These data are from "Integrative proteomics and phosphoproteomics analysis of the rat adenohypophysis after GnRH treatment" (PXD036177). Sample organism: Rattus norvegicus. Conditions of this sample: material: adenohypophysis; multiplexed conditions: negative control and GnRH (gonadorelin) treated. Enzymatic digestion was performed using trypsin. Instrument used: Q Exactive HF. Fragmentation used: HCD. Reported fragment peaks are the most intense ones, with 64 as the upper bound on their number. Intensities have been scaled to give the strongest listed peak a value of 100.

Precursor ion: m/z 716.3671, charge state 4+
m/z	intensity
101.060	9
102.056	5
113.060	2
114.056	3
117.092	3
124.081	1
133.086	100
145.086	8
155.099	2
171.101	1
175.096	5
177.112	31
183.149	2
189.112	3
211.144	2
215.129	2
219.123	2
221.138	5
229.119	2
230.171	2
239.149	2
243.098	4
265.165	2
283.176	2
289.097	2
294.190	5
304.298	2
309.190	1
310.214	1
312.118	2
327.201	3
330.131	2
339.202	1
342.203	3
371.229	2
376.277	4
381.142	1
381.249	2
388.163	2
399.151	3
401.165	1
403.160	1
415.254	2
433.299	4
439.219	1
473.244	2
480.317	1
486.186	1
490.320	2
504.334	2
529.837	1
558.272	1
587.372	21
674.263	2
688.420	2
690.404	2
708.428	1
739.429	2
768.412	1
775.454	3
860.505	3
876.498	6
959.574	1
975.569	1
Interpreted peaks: 376.277 y_1+ +K(+229.16), 490.320 y_2+ +N, 587.372 y_3+ +P, 294.190 y_3++, 688.420 y_4+ +T, 775.454 y_5+ +S, 876.498 y_6+ +T, 975.569 y_7+ +V, 114.056 b_1+ +(+42.01)-A, 243.098 b_2+ +E, 330.131 b_3+ +S, 312.118 b_3-H2O+, 399.151 b_4-H2O+, 486.186 b_5-H2O+, 674.263 b_7-H2O+, 310.214 int. PLV, 381.249 int. PLVA, 388.163 int. VC(+57.02)Q, 403.160 int. SWE, 480.317 int. PLVAV, 102.056 immonium E, 230.171 intact tag
Best hit: (+42.01)-AESSSTSWELPLVAVC(+57.02)QVTSTPNK(+229.16) [good, 90%]
Formula: C121[13C]4H201N30[15N]O43S
Mass error: +2.6 ppm
Matched intensity: 26%
Bond coverage: 10 of 23
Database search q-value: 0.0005
Source protein: Deaminated glutathione amidase (Nit1, Q7TQ94)
Residues: 38-61
Neutral mass: 2861.439 Da
Residues whose order the peaks leave open: S4-Q17